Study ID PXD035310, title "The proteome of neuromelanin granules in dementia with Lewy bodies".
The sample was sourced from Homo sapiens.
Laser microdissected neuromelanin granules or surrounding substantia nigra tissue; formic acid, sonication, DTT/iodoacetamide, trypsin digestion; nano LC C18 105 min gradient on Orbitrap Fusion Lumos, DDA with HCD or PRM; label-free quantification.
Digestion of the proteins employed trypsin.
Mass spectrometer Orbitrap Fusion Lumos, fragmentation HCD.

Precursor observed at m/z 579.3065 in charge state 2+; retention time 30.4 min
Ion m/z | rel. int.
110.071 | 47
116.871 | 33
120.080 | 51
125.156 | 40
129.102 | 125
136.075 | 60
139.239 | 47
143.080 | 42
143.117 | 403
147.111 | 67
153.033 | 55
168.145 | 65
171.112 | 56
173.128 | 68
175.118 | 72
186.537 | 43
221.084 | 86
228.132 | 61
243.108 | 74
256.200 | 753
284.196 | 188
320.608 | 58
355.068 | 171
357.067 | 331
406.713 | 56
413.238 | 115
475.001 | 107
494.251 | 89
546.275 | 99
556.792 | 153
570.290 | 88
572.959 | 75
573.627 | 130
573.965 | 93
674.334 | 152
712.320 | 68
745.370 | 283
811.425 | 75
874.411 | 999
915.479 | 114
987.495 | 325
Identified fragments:
175.118  y1 +R
546.275  y4 +SHF
674.334  y5 +Q
745.370  y6 +A
874.411  y7 +E
987.495  y8 +L
494.251  y8²⁺
171.112  b1 +[Carbamidomethyl]-L
284.196  b2 +L
413.238  b3 +E
143.117  a1
256.200  a2
110.071  immonium H
120.080  immonium F
Proposed sequence: [Carbamidomethyl]-LLEAQSHFR
Chance of being right: 80%
Competing matches: something unlisted (20%)
Observed mass: 1156.598 Da